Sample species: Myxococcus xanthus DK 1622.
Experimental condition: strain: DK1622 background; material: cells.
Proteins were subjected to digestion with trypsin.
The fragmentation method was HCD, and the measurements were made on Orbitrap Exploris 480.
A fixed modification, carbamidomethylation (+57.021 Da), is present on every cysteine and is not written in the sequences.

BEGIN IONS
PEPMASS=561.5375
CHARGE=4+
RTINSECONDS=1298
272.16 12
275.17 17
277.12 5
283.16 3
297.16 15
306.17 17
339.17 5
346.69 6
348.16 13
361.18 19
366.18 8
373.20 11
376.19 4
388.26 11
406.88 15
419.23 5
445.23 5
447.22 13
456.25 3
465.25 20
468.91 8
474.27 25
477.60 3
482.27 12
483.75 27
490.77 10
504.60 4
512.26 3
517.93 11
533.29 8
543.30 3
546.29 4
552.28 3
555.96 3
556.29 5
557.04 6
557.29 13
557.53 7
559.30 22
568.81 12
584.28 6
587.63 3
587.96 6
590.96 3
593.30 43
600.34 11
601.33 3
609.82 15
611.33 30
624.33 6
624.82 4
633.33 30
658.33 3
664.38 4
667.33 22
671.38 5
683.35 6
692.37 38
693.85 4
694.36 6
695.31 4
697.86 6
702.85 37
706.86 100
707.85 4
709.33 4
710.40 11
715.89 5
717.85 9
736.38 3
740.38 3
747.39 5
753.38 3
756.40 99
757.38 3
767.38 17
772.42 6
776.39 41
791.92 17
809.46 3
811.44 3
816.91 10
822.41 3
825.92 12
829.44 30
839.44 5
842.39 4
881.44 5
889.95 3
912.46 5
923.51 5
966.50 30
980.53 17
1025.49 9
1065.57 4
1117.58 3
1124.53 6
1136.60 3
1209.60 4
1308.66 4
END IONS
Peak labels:
  297.16 b5++
  306.17 y5++
  346.69 b6++
  361.18 y3
  366.18 b3
  373.20 y10+++
  406.88 y11+++
  445.23 y12+++
  456.25 internal VEVQ
  465.25 b4
  468.91 y13+++
  474.27 y4
  490.77 y9++
  517.93 y14+++
  557.04 precursor-H2O++++
  557.29 precursor-NH3++++
  557.53 precursor-NH3++++ isotope
  559.30 y10++
  593.30 b5
  609.82 y11++
  611.33 y5
  658.33 y12-H2O++
  664.38 a6
  667.33 y12++
  692.37 b6
  693.85 y13-H2O++
  694.36 y13-H2O++ isotope
  702.85 y13++
  709.33 b13-NH3++
  710.40 y6
  717.85 b13++
  767.38 b14++
  776.39 y14++
  809.46 y7
  816.91 b15++
  822.41 b7-NH3
  825.92 y15++
  839.44 b7
  881.44 y16-NH3++
  889.95 y16++
  923.51 y8
  980.53 y9
  1117.58 y10
Best candidate: HVEVQVFADTHGNVVHLGER
Conf.: very strong
Molecular formula: C98H151N31O30 | Calculated mass: 2242.1243 Da | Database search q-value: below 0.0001 | Protein: Acetyl-CoA carboxylase, biotin carboxylase (accC, Q1DG58) | Location: 210-229 | Neutral mass: 2242.121 Da | Stretches of unproven order: H1-E3, G18-R20
Likely also present: TAVFEAVHGTAPDIAGK [z=3] - b3 272.16, y3 275.17, y4 388.26, b4 419.23, y6 600.34, y8 772.42, y9 829.44, b9 912.46, y10 966.50, y11 1065.57